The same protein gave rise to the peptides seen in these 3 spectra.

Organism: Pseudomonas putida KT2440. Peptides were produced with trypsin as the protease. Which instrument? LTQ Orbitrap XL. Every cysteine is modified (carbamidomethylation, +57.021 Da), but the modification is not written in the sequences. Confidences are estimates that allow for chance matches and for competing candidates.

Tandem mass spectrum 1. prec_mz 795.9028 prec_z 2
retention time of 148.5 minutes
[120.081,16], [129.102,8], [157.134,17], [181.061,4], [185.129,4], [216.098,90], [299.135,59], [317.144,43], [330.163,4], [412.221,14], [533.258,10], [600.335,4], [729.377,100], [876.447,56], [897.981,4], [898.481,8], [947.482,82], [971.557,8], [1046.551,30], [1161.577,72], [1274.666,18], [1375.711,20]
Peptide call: SQTIDVAFPVADEAK 0.99
Peak identities:
- 120.08: imm(F)
- 129.10: y1-H2O+
- 216.10: b2+
- 299.14: b3-H2O+
- 317.14: b3+
- 330.16: y3-NH3+
- 412.22: b4-H2O+
- 533.26: y5+
- 729.38: y7+
- 876.45: y8+
- 947.48: y9+
- 1046.55: y10+
- 1161.58: y11+
- 1274.67: y12+
- 1375.71: y13+

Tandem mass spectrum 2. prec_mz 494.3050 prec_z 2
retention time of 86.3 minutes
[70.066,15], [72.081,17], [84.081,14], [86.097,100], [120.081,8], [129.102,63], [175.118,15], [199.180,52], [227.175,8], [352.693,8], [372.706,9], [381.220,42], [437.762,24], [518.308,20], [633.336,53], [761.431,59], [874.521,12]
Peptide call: ILKDMIVR 0.99
Peak identities:
- 72.08: imm(V)
- 84.08: imm(K-NH3)
- 86.10: imm(L/I)
- 175.12: y1+
- 199.18: a2+
- 227.18: b2+
- 372.71: y6-NH3++
- 381.22: y6++
- 437.76: y7++
- 518.31: y4+
- 633.34: y5+
- 761.43: y6+
- 874.52: y7+

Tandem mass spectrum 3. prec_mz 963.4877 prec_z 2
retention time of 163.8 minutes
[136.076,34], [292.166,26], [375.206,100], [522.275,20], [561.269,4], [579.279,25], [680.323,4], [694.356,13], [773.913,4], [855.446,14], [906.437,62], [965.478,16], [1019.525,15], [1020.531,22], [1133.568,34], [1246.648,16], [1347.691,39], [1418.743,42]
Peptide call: TDYKATLNLPDTAFPMK 0.99
Peak identities:
- 136.08: imm(Y)
- 292.17: int YK
- 375.21: y3+
- 522.28: y4+
- 561.27: b5-H2O+
- 579.28: b5+
- 680.32: b6+
- 694.36: y6+
- 773.91: y14++
- 855.45: y15++
- 906.44: y8+
- 1019.53: y9+
- 1020.53: b9+
- 1133.57: y10+
- 1246.65: y11+
- 1347.69: y12+
- 1418.74: y13+

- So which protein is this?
  Isoleucine--tRNA ligase (ileS, Q88Q92).

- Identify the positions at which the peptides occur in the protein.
  TDYKATLNLPDTAFPMK (2-18), ILKDMIVR (73-80), SQTIDVAFPVADEAK (204-218).

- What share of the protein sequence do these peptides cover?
  40 of 943 residues, which is 4%.